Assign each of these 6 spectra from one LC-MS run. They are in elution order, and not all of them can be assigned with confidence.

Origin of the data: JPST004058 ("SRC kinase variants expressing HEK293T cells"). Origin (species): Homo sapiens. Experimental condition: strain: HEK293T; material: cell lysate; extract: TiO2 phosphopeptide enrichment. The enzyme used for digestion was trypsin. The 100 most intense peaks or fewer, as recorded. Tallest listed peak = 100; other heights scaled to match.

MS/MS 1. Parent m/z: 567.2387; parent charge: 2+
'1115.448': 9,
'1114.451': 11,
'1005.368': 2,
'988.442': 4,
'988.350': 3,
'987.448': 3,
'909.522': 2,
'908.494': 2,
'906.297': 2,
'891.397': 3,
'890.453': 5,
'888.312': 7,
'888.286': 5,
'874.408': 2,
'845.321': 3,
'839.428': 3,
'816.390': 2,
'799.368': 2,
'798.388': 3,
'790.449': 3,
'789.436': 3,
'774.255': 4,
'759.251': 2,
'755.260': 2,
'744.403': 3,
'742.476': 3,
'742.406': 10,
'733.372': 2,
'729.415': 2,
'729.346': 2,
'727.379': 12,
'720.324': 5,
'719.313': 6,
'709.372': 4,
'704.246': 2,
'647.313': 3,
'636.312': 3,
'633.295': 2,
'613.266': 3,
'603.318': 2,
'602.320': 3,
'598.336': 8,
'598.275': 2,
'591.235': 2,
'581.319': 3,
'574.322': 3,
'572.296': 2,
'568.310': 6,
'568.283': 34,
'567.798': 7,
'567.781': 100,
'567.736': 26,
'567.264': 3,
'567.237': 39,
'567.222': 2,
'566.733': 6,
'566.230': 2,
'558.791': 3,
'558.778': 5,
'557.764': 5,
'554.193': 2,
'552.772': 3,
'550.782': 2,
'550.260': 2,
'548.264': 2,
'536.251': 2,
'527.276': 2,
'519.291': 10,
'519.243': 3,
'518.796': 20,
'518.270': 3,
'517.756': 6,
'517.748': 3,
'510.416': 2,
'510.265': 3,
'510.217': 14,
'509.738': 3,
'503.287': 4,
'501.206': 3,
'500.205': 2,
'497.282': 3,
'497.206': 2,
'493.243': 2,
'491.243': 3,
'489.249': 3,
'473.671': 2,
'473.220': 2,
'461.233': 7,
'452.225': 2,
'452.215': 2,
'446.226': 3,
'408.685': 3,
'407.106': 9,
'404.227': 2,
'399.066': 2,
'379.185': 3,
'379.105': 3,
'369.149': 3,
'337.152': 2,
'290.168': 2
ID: Y[+79.9663]YETHNVK
Est. probability: 0.95
Lower-ranked matches: YY[+79.9663]ETHNVK, 0.05
These differ only in where the modification sits.
Calculated monoisotopic mass: 1132.4590 Da; Intensity explained: 22%; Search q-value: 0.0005; Source protein: Nucleolar GTP-binding protein 2 (GNL2, Q13823); Order taken from the database: V7-K8
Ions assigned for the first candidate: y4 497.282, y5 598.336, y6 727.379, y7 890.453, b2 407.106, b5 774.255, b6 888.286, y5-NH3 581.319, y6-H2O 709.372, a2 379.105, p++ 567.237, p++ M+1 567.736

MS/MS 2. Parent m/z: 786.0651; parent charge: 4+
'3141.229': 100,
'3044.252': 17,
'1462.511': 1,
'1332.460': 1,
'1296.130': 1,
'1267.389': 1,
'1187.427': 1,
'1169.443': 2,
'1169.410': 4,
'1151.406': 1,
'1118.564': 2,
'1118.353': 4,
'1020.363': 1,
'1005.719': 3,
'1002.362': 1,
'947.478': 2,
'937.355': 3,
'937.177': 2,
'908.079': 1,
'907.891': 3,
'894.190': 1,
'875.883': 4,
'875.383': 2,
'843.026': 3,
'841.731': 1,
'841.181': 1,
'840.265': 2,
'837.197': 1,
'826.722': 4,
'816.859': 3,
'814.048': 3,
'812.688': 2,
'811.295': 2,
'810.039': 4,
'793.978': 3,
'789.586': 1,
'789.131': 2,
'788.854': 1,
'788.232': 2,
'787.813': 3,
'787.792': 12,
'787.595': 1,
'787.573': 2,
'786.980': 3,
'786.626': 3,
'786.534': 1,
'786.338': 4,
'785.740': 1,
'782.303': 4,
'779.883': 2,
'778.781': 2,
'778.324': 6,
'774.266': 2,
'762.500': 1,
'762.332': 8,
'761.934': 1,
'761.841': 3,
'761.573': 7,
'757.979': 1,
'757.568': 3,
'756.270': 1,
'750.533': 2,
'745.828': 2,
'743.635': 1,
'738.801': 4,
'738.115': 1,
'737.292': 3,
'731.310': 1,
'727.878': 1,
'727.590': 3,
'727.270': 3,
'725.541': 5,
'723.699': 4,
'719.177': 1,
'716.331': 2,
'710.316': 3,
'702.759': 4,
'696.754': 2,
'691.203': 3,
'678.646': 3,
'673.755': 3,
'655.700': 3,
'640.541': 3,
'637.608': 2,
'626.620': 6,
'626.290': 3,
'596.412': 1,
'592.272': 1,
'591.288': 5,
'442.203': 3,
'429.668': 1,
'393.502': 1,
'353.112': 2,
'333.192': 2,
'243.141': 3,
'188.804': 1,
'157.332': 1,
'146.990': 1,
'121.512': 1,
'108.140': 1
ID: NEEDEGHSNSS[+79.9663]PRHS[+79.9663]EAATAQREEWK
Est. probability: 0.15
Lower-ranked matches: NEEDEGHS[+79.9663]NSS[+79.9663]PRHSEAATAQREEWK, 0.15; NEEDEGHSNS[+79.9663]S[+79.9663]PRHSEAATAQREEWK, 0.10; NEEDEGHS[+79.9663]NSSPRHS[+79.9663]EAATAQREEWK, 0.10
These differ only in where the modification sits.
Ions assigned for the first candidate: y2 333.192, y4 591.288, y9 1118.564, b7 811.295, b20+++ 756.270, p-H3PO4++++ 761.573, p 3141.229

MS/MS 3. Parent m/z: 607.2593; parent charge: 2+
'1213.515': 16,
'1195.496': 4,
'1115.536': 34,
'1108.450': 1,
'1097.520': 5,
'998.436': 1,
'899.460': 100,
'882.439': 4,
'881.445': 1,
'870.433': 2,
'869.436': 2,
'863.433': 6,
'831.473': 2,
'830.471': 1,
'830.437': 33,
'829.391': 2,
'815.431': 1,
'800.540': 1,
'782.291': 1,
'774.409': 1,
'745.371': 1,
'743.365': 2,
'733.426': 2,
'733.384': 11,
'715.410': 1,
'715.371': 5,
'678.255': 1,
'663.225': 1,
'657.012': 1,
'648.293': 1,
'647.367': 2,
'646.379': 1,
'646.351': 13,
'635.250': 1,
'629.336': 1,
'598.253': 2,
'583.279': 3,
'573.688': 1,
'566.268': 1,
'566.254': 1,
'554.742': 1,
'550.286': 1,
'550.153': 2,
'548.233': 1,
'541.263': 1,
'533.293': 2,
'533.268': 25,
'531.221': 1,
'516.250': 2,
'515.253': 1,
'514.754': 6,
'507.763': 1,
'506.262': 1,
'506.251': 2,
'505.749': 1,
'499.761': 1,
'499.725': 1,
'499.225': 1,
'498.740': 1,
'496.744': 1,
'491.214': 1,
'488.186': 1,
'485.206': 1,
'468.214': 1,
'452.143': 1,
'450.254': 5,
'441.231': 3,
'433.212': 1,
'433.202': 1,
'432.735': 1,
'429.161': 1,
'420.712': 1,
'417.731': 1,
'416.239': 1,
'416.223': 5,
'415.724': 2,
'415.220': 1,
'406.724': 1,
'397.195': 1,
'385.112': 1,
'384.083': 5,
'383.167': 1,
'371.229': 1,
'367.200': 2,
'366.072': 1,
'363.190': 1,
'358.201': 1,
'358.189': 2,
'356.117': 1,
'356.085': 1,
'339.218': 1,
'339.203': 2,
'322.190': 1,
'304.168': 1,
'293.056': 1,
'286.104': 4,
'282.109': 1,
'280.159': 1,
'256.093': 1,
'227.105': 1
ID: SES[+79.9663]PSLTQER
Est. probability: 0.99
Lower-ranked matches: none found
Calculated monoisotopic mass: 1212.5024 Da; Intensity explained: 64%; Source protein: Fanconi anemia group D2 protein (FANCD2, Q9BXW9); Order taken from the database: S1-E2, Q8-R10
Ions assigned: y4 533.268, y5 646.351, y6 733.384, y6++ 367.200, y7 830.437, y7++ 415.724, y8++ 499.225, b3 384.083, b7 782.291, y4-NH3 516.250, y5-NH3 629.336, y6-H2O 715.371, y6-H2O++ 358.189, y7-H2O++ 406.724, y8-H3PO4 899.460, y9-H2O 1108.450, y9-H3PO4++ 514.754, y9-H2O++ 554.742, b3-H3PO4 286.104, b3-H2O 366.072, b5-H2O 550.153, b6-H3PO4 583.279, a3 356.085, p-H2O++ 598.253, p 1213.515, y8++ M+1 499.725, y9-H3PO4++ M+1 515.253

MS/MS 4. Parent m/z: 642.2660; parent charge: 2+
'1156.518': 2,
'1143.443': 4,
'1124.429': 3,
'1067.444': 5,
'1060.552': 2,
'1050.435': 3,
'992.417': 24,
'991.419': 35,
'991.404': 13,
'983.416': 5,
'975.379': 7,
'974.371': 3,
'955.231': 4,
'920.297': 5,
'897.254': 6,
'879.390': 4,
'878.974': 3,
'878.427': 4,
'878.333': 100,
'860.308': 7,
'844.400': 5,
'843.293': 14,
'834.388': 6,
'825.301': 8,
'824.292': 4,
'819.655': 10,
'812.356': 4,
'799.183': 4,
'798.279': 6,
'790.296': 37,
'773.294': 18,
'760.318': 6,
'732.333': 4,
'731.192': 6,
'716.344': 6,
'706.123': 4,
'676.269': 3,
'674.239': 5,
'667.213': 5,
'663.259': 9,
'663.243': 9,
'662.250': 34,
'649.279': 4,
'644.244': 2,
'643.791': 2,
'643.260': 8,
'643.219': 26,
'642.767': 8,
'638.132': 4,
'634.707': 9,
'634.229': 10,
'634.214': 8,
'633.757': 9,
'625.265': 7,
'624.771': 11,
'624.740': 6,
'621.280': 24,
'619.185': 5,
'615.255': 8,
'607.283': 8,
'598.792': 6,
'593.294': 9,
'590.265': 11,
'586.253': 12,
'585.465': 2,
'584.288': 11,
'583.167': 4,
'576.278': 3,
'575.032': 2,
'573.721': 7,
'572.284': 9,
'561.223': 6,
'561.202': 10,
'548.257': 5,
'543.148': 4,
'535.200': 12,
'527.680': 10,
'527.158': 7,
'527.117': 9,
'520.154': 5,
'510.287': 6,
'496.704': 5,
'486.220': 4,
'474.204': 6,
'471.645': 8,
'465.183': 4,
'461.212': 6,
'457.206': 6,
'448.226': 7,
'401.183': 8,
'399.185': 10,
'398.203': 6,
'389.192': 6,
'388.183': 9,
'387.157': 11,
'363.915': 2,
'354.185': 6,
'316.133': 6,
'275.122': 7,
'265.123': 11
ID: EYLSETY[+79.9663]GNK
Est. probability: 0.90
Lower-ranked matches: none found
Calculated monoisotopic mass: 1282.5119 Da; Intensity explained: 31%; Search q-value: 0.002; Source protein: Transcription factor EB (TFEB, P19484); Order taken from the database: E1-Y2, S4-E5, Y7-K10
Ions assigned: y4 561.202, y5 662.250, y7 878.333, y8 991.419, y5-H2O 644.244, y6-H2O 773.294, y7-H2O 860.308, y8-NH3 974.371, b3-H2O 388.183, a2 265.123, p-NH3++ 633.757, y5 M+1 663.259, y8 M+1 992.417

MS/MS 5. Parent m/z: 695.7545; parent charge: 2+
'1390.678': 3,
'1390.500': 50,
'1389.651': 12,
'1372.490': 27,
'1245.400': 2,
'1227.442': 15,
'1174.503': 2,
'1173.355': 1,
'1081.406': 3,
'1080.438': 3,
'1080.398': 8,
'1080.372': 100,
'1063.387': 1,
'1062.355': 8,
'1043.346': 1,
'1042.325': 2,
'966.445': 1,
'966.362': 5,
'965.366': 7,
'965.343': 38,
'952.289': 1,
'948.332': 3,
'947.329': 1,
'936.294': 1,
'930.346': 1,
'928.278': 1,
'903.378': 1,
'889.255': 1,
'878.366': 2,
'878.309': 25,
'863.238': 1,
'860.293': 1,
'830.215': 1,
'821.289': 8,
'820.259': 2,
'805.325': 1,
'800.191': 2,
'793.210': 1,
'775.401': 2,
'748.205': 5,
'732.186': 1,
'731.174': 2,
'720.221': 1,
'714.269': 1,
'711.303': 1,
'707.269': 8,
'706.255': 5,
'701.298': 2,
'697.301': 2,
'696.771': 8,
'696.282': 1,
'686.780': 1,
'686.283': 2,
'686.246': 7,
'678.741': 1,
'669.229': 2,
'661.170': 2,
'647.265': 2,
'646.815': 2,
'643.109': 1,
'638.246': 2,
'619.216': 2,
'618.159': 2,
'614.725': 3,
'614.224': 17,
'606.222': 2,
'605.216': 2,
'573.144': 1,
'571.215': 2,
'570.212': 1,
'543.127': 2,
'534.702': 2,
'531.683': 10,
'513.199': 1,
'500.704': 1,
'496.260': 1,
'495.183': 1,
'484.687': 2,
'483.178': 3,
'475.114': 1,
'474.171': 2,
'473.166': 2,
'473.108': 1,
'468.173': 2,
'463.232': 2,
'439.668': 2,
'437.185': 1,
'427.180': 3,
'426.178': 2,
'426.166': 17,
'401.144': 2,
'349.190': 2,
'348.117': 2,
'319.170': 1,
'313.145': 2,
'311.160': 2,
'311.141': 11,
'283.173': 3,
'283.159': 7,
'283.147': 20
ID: YFDSGDY[+79.9663]NMAK
Est. probability: 0.99
Lower-ranked matches: none found
Calculated monoisotopic mass: 1389.4948 Da; Intensity explained: 64%; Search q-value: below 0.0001; Order taken from the database: A10-K11
Ions assigned: y3 349.190, y4 463.232, y5 706.255, y6 821.289, y7 878.309, y7++ 439.668, y8 965.343, y8++ 483.178, y9 1080.372, y10 1227.442, y10++ 614.224, b2 311.141, b3 426.166, b4 513.199, b5 570.212, b7 928.278, b8 1042.325, b9 1173.355, y7-H2O 860.293, y8-H2O 947.329, y8-NH3 948.332, y8-H2O++ 474.171, y9-H2O 1062.355, y9-H2O++ 531.683, y10-H2O++ 605.216, b4-H2O 495.183, a2 283.147, p 1390.500, internal-DY[+79.9663]N 473.108, y10++ M+1 614.725

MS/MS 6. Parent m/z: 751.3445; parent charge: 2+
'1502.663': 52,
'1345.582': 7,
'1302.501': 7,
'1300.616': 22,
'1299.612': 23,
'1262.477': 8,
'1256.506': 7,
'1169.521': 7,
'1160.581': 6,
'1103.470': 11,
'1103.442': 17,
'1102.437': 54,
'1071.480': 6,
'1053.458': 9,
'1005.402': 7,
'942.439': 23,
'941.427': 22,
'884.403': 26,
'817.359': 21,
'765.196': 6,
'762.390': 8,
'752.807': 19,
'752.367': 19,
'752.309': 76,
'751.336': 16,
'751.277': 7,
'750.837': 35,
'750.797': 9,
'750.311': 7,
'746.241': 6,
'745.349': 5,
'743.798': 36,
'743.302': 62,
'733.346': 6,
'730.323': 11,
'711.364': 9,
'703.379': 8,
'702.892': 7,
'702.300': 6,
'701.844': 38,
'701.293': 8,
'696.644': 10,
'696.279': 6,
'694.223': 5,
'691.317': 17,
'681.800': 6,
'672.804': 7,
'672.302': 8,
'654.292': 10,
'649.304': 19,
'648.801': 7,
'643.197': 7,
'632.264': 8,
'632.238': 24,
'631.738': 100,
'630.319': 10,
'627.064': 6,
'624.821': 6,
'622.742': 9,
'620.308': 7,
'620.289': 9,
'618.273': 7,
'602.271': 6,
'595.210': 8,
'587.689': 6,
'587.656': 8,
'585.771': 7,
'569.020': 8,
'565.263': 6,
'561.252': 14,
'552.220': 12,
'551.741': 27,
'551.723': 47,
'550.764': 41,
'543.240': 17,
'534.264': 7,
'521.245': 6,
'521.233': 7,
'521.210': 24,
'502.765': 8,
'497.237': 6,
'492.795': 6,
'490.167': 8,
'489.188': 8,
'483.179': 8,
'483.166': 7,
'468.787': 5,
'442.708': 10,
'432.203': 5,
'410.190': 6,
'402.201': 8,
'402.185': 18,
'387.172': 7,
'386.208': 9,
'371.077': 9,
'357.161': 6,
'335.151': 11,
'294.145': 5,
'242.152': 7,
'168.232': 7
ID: SASSVEGPGGALY[+79.9663]AR
Est. probability: 0.90
Lower-ranked matches: none found
Calculated monoisotopic mass: 1500.6610 Da; Intensity explained: 12%; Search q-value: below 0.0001; Source protein: Scavenger receptor class F member 2 (SCARF2, Q96GP6); Order taken from the database: S1-A2, P8-G9, G10-A11, A14-R15
Ions assigned: y3 489.188, y4 602.271, y6 730.323, y8 884.403, y8++ 442.708, y9 941.427, y11 1169.521, y13++ 672.302, b5 432.203, b6 561.252, b7 618.273, b13 1256.506, y10-NH3 1053.458, b6-H2O 543.240, p++ 751.336, y13++ M+1 672.804